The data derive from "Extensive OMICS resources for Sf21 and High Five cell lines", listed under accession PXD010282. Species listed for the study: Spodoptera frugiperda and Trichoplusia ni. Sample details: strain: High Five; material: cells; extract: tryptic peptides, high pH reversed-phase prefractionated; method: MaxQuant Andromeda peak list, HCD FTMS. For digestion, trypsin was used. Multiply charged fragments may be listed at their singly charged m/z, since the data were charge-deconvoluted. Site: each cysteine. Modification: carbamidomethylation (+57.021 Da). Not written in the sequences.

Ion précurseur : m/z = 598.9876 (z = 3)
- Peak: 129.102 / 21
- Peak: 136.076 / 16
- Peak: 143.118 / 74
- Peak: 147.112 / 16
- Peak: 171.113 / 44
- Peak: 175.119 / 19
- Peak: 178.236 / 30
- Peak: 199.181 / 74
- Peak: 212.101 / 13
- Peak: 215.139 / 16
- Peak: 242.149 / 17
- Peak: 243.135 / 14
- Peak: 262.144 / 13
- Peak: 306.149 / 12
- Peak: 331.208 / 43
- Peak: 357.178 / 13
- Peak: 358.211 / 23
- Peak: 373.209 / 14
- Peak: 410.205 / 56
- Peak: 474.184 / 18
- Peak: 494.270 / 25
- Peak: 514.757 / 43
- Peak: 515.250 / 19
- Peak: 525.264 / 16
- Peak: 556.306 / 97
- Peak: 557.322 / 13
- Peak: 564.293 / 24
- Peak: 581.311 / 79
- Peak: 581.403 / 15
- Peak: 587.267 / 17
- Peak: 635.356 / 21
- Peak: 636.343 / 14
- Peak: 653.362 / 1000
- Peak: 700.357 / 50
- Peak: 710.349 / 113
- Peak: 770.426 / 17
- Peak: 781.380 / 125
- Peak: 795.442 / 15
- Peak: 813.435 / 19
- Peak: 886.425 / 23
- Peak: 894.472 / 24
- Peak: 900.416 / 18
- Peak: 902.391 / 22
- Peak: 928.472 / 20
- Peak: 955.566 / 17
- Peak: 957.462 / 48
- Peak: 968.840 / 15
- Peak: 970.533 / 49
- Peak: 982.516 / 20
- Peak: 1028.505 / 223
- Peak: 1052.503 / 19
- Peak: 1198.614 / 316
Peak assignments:
653.362	y6
556.306	y5
199.181	a2
410.205	int(PPTN)
700.357	b6
358.211	y3
635.356	y6-18
129.102	y1-18
928.472	b8
982.516	y9
813.435	b7
474.184	int(TENE)
147.112	y1
215.139	int(IT)
636.343	y6-17
243.135	int(EI)
212.101	int(NP)
357.178	int(NEI)
Leading candidate: LITENEIDTIPPTNPK
Confidence: fairly high
Mods: none | Elemental formula: C79H131N19O28 | Monoisotopic mass: 1793.9411 Da | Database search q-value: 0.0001 | Protein: Uncharacterized protein LOC113497167 isoform X1 (LOC113497167, A0A7E5VVL1) | Residues: 281-296 | Species: Trichoplusia ni | Neutral mass: 1793.941 Da | Residues the ladder does not order: L1-E6, T9-I10, P12-T13, N14-P15